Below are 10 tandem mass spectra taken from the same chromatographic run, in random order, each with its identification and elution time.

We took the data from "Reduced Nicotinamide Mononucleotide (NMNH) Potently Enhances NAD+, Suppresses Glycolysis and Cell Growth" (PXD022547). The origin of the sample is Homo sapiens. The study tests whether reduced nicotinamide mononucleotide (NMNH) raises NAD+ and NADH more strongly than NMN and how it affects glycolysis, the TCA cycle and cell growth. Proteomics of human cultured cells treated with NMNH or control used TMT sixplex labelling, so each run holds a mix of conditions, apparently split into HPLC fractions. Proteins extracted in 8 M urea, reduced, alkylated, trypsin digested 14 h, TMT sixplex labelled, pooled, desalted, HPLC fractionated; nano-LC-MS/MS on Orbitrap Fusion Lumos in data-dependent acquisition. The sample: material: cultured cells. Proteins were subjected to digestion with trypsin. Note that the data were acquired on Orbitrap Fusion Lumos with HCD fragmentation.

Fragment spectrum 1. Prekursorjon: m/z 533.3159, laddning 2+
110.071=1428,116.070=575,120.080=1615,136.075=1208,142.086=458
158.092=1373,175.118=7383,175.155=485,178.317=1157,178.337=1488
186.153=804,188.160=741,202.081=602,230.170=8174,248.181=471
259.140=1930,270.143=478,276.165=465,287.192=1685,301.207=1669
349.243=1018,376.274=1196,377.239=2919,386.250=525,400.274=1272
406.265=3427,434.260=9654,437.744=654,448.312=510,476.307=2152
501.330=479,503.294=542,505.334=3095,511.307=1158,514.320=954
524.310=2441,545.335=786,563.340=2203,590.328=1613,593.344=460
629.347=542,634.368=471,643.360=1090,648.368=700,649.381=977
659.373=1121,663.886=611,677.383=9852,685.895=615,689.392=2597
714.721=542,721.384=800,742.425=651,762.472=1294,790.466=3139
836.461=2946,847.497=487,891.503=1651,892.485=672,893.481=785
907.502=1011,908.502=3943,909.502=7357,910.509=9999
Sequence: (tmt)-FVSNITR, secure, 99%
Peaks accounted for:
* 120.080 = F immonium
* 158.092 = y_1-NH3
* 175.118 = y_1
* 230.170 = intact tag
* 259.140 = y_2-NH3
* 276.165 = y_2
* 349.243 = a_1
* 377.239 = b_1
* 448.312 = a_2
* 476.307 = b_2
* 503.294 = y_4
* 524.310 = precursor-H2O^2
* 545.335 = b_3-H2O
* 563.340 = b_3
* 590.328 = y_5
* 659.373 = b_4-H2O
* 677.383 = b_4
* 689.392 = y_6
* 762.472 = a_5
* 790.466 = b_5
* 891.503 = b_6
Retention time: 37.2 min

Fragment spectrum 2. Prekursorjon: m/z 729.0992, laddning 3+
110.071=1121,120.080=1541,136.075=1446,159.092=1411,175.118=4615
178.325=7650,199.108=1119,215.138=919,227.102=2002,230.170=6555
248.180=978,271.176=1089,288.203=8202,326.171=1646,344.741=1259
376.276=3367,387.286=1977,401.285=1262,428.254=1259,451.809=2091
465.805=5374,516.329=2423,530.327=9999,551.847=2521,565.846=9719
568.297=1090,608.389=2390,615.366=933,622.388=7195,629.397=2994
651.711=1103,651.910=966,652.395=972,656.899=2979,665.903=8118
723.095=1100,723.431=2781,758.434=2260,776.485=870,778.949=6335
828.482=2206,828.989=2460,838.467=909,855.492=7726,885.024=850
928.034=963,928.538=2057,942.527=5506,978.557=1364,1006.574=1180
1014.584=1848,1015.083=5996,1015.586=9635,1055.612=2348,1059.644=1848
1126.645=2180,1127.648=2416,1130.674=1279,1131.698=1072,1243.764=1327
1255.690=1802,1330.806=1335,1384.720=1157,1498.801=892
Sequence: (tmt)-TK(tmt)LEEALSPEVLELR, secure, 99%
Peaks accounted for:
* 175.118 = y_1
* 199.108 = int(PE-CO)
* 227.102 = int(PE)
* 230.170 = intact tag
* 271.176 = y_2-NH3
* 288.203 = y_2
* 326.171 = int(PEV)
* 344.741 = b_2^2
* 401.285 = b_3^2
* 428.254 = y_7^2
* 465.805 = b_4^2
* 530.327 = y_4
* 565.846 = b_6^2
* 568.297 = int(PEVLE)
* 622.388 = b_7^2
* 629.397 = y_5
* 656.899 = b_8-H2O^2
* 665.903 = b_8^2
* 723.095 = precursor-H2O^3
* 723.431 = precursor-NH3^3
* 758.434 = y_6
* 778.949 = b_10^2
* 828.482 = b_11^2
* 828.989 = b_11^2 13C
* 838.467 = y_7-NH3
* 855.492 = y_7
* 885.024 = b_12^2
* 928.034 = y_14^2
* 928.538 = y_14^2 13C
* 942.527 = y_8
* 1055.612 = y_9
* 1059.644 = b_5
* 1126.645 = y_10
* 1127.648 = y_10 13C
* 1130.674 = b_6
* 1243.764 = b_7
* 1255.690 = y_11
* 1330.806 = b_8
* 1384.720 = y_12
Retention time: 73.9 min

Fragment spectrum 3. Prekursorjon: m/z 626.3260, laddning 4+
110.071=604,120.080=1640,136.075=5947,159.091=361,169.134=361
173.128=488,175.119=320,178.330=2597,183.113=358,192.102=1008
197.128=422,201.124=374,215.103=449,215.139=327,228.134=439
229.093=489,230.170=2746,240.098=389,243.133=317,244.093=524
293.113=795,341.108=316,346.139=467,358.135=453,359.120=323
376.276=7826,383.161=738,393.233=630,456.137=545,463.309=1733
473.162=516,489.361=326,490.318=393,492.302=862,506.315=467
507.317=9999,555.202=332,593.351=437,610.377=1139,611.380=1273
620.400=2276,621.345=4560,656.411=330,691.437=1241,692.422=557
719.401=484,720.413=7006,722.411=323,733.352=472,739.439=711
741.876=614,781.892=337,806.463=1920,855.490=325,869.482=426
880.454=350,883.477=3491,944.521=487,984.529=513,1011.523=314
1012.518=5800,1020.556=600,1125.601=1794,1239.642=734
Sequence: (tmt)-YVEVYEINNEDVDALMK(tmt), secure, 99%
Peaks accounted for:
* 136.075 = Y immonium
* 215.103 = int(DV)
* 215.139 = int(EI-CO)
* 228.134 = int(IN)
* 229.093 = int(NN)
* 230.170 = intact tag
* 243.133 = int(EI)
* 244.093 = int(NE)
* 293.113 = int(YE)
* 341.108 = int(NED-H2O)
* 358.135 = int(NNE)
* 359.120 = int(NED)
* 376.276 = y_1
* 393.233 = b_1
* 473.162 = int(NNED)
* 492.302 = b_2
* 507.317 = y_2
* 593.351 = a_3
* 620.400 = y_3
* 621.345 = b_3
* 691.437 = y_4
* 692.422 = a_4
* 720.413 = b_4
* 806.463 = y_5
* 883.477 = b_5
* 984.529 = a_6
* 1012.518 = b_6
* 1020.556 = y_7
* 1125.601 = b_7
* 1239.642 = b_8
Retention time: 86.8 min

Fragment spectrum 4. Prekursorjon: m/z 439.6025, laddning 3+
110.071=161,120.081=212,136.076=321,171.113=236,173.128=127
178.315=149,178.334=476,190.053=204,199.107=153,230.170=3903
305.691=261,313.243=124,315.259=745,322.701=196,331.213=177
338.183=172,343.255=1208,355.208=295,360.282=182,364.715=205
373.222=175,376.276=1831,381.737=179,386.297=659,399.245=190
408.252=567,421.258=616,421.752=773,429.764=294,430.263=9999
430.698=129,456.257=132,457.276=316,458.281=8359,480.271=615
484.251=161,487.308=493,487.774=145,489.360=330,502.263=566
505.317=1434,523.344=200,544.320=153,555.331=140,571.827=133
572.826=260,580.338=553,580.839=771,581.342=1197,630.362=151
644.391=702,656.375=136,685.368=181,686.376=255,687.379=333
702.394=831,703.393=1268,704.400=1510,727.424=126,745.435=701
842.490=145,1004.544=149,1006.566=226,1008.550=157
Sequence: (tmt)-IDPTREK(tmt), secure, 99%
Peaks accounted for:
* 171.113 = int(PT-CO)
* 199.107 = int(PT)
* 230.170 = intact tag
* 315.259 = a_1
* 322.701 = y_3-NH3^2
* 331.213 = y_3^2
* 343.255 = b_1
* 355.208 = int(PTR)
* 373.222 = y_4-NH3^2
* 376.276 = y_1
* 381.737 = y_4^2
* 421.258 = y_5-H2O^2
* 421.752 = y_5-NH3^2
* 430.263 = y_5^2
* 458.281 = b_2
* 484.251 = int(PTRE)
* 487.308 = y_2-H2O
* 487.774 = y_6^2
* 505.317 = y_2
* 555.331 = b_3
* 644.391 = y_3-NH3
* 656.375 = b_4
* 745.435 = y_4-NH3
* 842.490 = y_5-NH3
Retention time: 29.8 min

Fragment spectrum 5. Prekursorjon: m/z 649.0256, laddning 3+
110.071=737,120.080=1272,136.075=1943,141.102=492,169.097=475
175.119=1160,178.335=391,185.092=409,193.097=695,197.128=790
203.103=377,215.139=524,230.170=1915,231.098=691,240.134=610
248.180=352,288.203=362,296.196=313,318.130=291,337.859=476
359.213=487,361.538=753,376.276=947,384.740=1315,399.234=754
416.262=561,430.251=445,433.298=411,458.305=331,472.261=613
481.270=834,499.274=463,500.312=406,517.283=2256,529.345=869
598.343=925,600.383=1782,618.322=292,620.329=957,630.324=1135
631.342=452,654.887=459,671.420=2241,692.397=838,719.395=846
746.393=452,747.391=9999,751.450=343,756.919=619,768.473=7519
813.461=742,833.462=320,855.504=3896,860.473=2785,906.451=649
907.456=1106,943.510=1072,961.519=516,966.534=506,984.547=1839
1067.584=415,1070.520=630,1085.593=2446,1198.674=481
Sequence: (tmt)-EASMVITESPAALQLR, secure, 99%
Peaks accounted for:
* 141.102 = int(PA-CO)
* 169.097 = int(PA)
* 175.119 = y_1
* 185.092 = int(SP)
* 197.128 = int(IT-H2O)
* 203.103 = int(TE-CO)
* 215.139 = int(IT)
* 230.170 = intact tag
* 231.098 = int(TE)
* 240.134 = int(PAA)
* 288.203 = y_2
* 318.130 = int(TES)
* 359.213 = b_1
* 384.740 = y_7^2
* 399.234 = y_3-NH3
* 416.262 = y_3
* 430.251 = b_2
* 499.274 = b_3-H2O
* 517.283 = b_3
* 529.345 = y_4
* 600.383 = y_5
* 671.420 = y_6
* 719.395 = a_5
* 747.391 = b_5
* 751.450 = y_7-NH3
* 768.473 = y_7
* 855.504 = y_8
* 860.473 = b_6
* 943.510 = b_7-H2O
* 961.519 = b_7
* 966.534 = y_9-H2O
* 984.547 = y_9
* 1067.584 = y_10-H2O
* 1085.593 = y_10
* 1198.674 = y_11
Retention time: 70.0 min

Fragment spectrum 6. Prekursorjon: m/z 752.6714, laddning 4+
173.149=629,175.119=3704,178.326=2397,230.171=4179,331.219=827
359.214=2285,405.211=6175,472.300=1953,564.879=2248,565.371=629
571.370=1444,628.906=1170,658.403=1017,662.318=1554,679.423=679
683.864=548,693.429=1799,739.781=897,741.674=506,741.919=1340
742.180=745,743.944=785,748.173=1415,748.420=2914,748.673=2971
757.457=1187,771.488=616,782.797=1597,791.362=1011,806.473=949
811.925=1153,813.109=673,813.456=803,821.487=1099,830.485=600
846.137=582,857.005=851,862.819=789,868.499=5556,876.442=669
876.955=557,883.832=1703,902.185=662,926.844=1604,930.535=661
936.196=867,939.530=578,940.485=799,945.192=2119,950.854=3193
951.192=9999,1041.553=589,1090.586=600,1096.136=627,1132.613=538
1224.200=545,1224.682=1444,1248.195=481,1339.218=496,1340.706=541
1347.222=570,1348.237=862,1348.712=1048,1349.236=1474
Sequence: (tmt)-ELVSLK(tmt)QEQQAFK(tmt)EAADTER, secure, 99%
Peaks accounted for:
* 175.119 = y_1
* 230.171 = intact tag
* 331.219 = a_1
* 359.214 = b_1
* 405.211 = y_3
* 472.300 = b_2
* 564.879 = b_6^2
* 571.370 = b_3
* 628.906 = b_7^2
* 658.403 = b_4
* 662.318 = y_6
* 683.864 = y_10^2
* 693.429 = b_8^2
* 739.781 = b_13^3
* 748.173 = precursor-H2O^4
* 748.420 = precursor-NH3^4
* 748.673 = precursor-NH3^4 13C
* 757.457 = b_9^2
* 771.488 = b_5
* 782.797 = b_14^3
* 791.362 = y_7
* 806.473 = b_15^3
* 811.925 = y_12^2
* 813.109 = y_17^3
* 821.487 = b_10^2
* 846.137 = y_18^3
* 857.005 = b_11^2
* 868.499 = b_17^3
* 876.442 = y_13^2
* 883.832 = y_19^3
* 902.185 = b_18^3
* 930.535 = b_12^2
* 940.485 = y_14^2
* 945.192 = b_19^3
* 1348.712 = y_10-H2O
Retention time: 60.8 min

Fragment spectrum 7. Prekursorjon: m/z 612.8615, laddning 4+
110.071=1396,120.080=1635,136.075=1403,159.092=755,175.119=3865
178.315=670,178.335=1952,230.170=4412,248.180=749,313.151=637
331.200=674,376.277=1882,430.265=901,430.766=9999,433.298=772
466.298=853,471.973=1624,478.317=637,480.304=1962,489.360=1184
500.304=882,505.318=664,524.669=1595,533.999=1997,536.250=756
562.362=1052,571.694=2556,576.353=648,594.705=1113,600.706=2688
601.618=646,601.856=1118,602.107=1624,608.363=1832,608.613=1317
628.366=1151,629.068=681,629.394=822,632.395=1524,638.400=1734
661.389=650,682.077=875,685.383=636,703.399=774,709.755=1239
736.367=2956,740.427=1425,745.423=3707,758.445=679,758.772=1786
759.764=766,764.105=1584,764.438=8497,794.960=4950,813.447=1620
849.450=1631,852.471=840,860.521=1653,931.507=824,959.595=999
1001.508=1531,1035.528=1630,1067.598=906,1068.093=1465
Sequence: (tmt)-K(tmt)GTDVPK(tmt)WISIMTER, secure, 99%
Peaks accounted for:
* 159.092 = W immonium
* 175.119 = y_1
* 230.170 = intact tag
* 430.766 = b_4^2
* 471.973 = b_7^3
* 480.304 = b_5^2
* 533.999 = b_8^3
* 536.250 = y_4
* 571.694 = b_9^3
* 600.706 = b_10^3
* 608.363 = precursor-H2O^4
* 608.613 = precursor-H2O^4 13C
* 638.400 = b_11^3
* 682.077 = b_12^3
* 736.367 = y_6
* 745.423 = y_10^2
* 758.772 = b_14^3
* 794.960 = y_11^2
* 849.450 = y_7
* 852.471 = y_12^2
* 860.521 = b_4
* 931.507 = y_14^2
* 959.595 = b_5
* 1035.528 = y_8
Retention time: 67.9 min

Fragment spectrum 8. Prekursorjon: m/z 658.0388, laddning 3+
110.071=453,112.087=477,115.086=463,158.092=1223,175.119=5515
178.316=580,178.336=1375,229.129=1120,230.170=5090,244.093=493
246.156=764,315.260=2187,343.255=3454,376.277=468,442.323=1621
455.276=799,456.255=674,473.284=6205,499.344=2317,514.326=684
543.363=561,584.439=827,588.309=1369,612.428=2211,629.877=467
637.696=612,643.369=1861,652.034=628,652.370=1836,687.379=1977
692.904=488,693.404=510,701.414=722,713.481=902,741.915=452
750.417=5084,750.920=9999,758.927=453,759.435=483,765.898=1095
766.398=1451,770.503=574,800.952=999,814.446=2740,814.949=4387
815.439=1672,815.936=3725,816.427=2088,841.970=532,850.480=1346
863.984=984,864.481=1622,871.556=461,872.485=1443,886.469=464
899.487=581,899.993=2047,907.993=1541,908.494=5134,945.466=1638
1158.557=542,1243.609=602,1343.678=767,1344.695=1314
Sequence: (tmt)-LVGLTGTREEVDQVAR, secure, 99%
Peaks accounted for:
* 112.087 = R-NH3 immonium
* 158.092 = y_1-NH3
* 175.119 = y_1
* 229.129 = y_2-NH3
* 230.170 = intact tag
* 244.093 = int(DQ)
* 246.156 = y_2
* 315.260 = a_1
* 343.255 = b_1
* 442.323 = b_2
* 455.276 = y_4-H2O
* 456.255 = y_4-NH3
* 473.284 = y_4
* 499.344 = b_3
* 514.326 = b_8^2
* 588.309 = y_5
* 612.428 = b_4
* 643.369 = b_10^2
* 652.034 = precursor-H2O^3
* 652.370 = precursor-NH3^3
* 687.379 = y_6
* 692.904 = b_11^2
* 693.404 = b_11^2 13C
* 713.481 = b_5
* 750.417 = b_12^2
* 765.898 = y_14^2
* 766.398 = y_14^2 13C
* 770.503 = b_6
* 814.446 = b_13^2
* 814.949 = b_13^2 13C
* 815.439 = y_15^2
* 816.427 = y_7
* 863.984 = b_14^2
* 864.481 = b_14^2 13C
* 945.466 = y_8
Retention time: 49.8 min

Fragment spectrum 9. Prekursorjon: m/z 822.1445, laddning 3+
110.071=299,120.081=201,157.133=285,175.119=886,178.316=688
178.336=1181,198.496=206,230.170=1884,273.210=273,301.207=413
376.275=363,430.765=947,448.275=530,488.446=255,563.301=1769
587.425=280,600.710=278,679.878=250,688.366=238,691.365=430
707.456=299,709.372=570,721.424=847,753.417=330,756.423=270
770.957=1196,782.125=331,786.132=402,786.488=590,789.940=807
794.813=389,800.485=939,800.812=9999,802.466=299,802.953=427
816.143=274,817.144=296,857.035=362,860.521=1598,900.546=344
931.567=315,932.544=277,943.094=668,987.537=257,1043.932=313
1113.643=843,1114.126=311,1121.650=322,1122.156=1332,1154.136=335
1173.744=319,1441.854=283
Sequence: (tmt)-K(tmt)GTDVPK(tmt)WISIM(ox)TER, secure, 99%
Peaks accounted for:
* 175.119 = y_1
* 230.170 = intact tag
* 430.765 = b_4^2
* 587.425 = b_1
* 707.456 = b_7^2
* 721.424 = y_10-CH4SO^2
* 753.417 = y_10^2
* 770.957 = y_11-CH4SO^2
* 800.485 = b_8^2
* 800.812 = precursor-CH4SO^3
* 802.953 = y_11^2
* 816.143 = precursor-H2O^3
* 857.035 = b_9^2
* 860.521 = b_4
* 900.546 = b_10^2
Retention time: 53.3 min

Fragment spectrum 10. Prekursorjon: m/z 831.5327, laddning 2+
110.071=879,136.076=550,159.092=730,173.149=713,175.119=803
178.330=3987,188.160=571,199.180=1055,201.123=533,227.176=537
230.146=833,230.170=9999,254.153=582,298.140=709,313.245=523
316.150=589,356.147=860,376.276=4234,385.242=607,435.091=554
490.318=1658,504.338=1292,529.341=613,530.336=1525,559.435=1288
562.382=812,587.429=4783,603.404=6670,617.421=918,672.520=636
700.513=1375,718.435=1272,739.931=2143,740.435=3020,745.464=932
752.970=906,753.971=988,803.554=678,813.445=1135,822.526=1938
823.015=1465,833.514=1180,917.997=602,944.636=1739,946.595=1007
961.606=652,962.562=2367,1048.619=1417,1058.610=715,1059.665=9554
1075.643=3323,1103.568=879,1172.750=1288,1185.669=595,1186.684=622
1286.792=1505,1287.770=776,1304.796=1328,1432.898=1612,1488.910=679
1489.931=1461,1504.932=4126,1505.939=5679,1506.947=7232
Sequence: (tmt)-K(tmt)LMLDLNK(tmt), secure, 99%
Peaks accounted for:
* 230.170 = intact tag
* 376.276 = y_1
* 490.318 = y_2
* 530.336 = b_5^2
* 559.435 = a_1
* 587.429 = b_1
* 603.404 = y_3
* 672.520 = a_2
* 700.513 = b_2
* 718.435 = y_4
* 803.554 = a_3
* 822.526 = precursor-H2O^2
* 823.015 = precursor-NH3^2
* 944.636 = b_4
* 962.562 = y_6
* 1058.610 = y_7-NH3
* 1059.665 = b_5
* 1075.643 = y_7
* 1172.750 = b_6
* 1286.792 = b_7
Retention time: 56.5 min